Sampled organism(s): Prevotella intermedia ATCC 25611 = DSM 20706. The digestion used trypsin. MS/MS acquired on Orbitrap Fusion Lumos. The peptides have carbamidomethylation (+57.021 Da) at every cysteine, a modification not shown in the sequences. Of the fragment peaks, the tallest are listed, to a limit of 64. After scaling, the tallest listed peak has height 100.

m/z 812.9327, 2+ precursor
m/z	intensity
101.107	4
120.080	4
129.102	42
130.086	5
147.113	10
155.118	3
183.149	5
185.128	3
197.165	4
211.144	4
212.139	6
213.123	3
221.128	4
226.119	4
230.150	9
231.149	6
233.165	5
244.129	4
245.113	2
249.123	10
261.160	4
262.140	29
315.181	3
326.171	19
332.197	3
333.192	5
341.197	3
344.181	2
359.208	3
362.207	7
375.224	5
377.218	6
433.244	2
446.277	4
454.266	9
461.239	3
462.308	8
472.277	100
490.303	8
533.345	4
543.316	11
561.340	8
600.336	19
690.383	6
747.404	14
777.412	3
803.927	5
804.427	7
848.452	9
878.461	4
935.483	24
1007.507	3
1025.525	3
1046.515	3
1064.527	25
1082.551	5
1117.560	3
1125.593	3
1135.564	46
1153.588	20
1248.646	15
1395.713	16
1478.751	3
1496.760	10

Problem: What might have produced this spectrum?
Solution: KTFLAESTFGAPLDK
Chance of being right: 0.99
Alternatives: -

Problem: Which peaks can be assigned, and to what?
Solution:
101.107 a1
120.080 immonium F
129.102 y1-18
130.086 y1-17
147.113 y1
183.149 internal-PL-28
185.128 internal-LA
211.144 internal-PL
212.139 b2-18
213.123 b2-17
221.128 internal-TF-28
226.119 internal-GAP
230.150 b2
233.165 internal-FL-28
244.129 y2-18
245.113 y2-17
249.123 internal-TF
261.160 internal-FL
262.140 y2
326.171 internal-PLD
332.197 internal-FLA
359.208 b3-18
362.207 internal-TFL
375.224 y3
377.218 b3
433.244 internal-TFLA
454.266 y4-18
461.239 internal-FLAE
462.308 a4
472.277 y4
490.303 b4
533.345 a5
543.316 y5
561.340 b5
600.336 y6
690.383 b6
747.404 y7
777.412 b7
803.927 prec-18^2
804.427 prec-18^2 isotope
848.452 y8
878.461 b8
935.483 y9
1025.525 b9
1046.515 y10-18
1064.527 y10
1082.551 b10
1117.560 y11-18
1125.593 a11
1135.564 y11
1153.588 b11
1248.646 y12
1395.713 y13
1478.751 b14
1496.760 y14

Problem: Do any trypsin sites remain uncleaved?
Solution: Missed after K1; count 1.

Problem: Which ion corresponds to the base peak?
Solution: You are looking at y4 at m/z 472.277, which corresponds to the last 4 residues (PLDK), charge 1+.

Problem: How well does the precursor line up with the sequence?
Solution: The calculated m/z comes out at 812.9327, for an error of 0.0 ppm.

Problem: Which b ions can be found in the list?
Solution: b2, b3, b4, b5, b6, b7, b8, b9, b10, b11 and b14.